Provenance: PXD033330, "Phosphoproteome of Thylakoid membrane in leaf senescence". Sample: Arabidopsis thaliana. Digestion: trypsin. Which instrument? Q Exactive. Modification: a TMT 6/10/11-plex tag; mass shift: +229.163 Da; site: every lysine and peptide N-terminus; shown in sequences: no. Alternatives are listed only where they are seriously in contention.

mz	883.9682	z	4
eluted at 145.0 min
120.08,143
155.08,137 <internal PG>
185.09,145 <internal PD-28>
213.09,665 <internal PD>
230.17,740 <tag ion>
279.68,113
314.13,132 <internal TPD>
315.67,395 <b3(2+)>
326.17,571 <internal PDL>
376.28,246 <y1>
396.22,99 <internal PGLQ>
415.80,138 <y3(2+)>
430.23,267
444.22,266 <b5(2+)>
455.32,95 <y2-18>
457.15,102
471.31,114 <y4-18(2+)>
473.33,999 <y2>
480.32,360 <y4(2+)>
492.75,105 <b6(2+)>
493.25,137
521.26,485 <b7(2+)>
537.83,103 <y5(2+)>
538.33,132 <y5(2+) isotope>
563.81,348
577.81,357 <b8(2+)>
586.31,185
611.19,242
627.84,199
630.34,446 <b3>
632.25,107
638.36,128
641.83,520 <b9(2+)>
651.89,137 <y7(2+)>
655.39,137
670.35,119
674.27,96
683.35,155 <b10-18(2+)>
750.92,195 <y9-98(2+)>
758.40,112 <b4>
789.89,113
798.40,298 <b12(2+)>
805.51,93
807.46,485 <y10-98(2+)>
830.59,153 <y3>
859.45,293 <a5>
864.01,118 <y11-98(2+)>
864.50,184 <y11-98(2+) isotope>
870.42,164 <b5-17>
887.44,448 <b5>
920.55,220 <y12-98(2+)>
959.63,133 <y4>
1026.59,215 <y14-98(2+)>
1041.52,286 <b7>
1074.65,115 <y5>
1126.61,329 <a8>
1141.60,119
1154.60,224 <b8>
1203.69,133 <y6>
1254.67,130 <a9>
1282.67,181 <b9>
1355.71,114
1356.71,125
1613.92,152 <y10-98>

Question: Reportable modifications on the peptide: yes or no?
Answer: Yes, namely phosphorylation on S16.

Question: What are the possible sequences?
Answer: REDQEPGLQTPDLILS(+79.97)EVEDEKPK (0.99)

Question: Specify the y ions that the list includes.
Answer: y1, y2, y3, y4, y5, y6 and y7.

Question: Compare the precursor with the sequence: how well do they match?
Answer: With a calculated m/z of 883.9652, the error comes to +3.4 ppm.

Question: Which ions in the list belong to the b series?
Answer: b3, b4, b5, b6, b7, b8, b9 and b12.

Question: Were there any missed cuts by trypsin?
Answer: 1 (after R1).